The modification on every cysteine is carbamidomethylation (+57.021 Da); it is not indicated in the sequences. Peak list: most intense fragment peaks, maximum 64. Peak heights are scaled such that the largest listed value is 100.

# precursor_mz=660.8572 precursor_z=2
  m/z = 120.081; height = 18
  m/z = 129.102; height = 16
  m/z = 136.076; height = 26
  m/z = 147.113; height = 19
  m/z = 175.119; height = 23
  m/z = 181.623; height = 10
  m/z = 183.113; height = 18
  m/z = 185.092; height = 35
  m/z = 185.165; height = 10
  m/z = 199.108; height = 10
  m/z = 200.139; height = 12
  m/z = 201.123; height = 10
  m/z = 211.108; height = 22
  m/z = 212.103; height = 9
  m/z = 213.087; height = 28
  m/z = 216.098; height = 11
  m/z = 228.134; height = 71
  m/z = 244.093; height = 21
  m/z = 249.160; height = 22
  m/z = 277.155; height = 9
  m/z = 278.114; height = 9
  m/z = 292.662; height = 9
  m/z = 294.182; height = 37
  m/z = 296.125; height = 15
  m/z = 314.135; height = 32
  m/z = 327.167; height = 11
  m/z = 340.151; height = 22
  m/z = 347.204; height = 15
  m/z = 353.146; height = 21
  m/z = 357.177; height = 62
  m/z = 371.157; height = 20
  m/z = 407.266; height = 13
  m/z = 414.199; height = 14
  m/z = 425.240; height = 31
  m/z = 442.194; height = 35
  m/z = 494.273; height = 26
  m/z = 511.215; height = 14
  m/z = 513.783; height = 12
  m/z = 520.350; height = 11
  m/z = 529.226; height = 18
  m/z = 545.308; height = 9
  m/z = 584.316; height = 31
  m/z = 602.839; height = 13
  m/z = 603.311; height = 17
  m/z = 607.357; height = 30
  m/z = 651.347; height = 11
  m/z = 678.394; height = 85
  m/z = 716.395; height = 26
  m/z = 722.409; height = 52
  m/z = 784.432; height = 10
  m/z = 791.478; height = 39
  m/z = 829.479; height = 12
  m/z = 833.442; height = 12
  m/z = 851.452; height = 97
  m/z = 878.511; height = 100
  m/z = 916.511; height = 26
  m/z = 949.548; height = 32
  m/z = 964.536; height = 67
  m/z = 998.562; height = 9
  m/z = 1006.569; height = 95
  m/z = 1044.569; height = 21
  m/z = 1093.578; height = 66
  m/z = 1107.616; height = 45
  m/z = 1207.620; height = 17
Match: LNELESDLIFK 99%
Elemental formula: C60H97N13O20
Calculated monoisotopic mass: 1319.6973 Da
Intensity explained: 36%
Bond coverage: 9 of 10
Explained peaks: y(1) 147.11 | y(2) 294.18 | y(3) 407.27 | y(4) 520.35 | y(6) 722.41 | y(7) 851.45 | y(8) 964.54 | y(9) 1093.58 | y(10) 1207.62 | b(2) 228.13 | b(3) 357.18 | y(1)-H2O 129.10 | y(2)-NH3 277.16 | y(7)-H2O 833.44 | b(2)-NH3 211.11 | b(3)-NH3 340.15 | a(2) 200.14 | F immonium 120.08
Likely also present: DPTGASIALFTAR [z=2] - y(1) 175.12 | b(2) 213.09 | b(3) 314.14 | y(3) 347.20 | b(4) 371.16 | b(5) 442.19 | y(4) 494.27 | b(6) 529.23 | y(5) 607.36 | y(6) 678.39 | y(7) 791.48 | y(8) 878.51 | y(9) 949.55 | y(10) 1006.57 | y(11) 1107.62

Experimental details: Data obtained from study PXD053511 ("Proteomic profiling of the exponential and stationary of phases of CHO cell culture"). Material from Cricetulus griseus was analysed. Sample details: strain: CHO-K1GS (non-antibody producing); material: cell pellet; medium: CD FortiCHO with 4 mM L-glutamine; treatment: cycloheximide before harvest; dose: 100 µg/ml for 5 min; time: 96 h (exponential phase). Proteins were cut into peptides with trypsin. Instrument: Orbitrap Eclipse, HCD.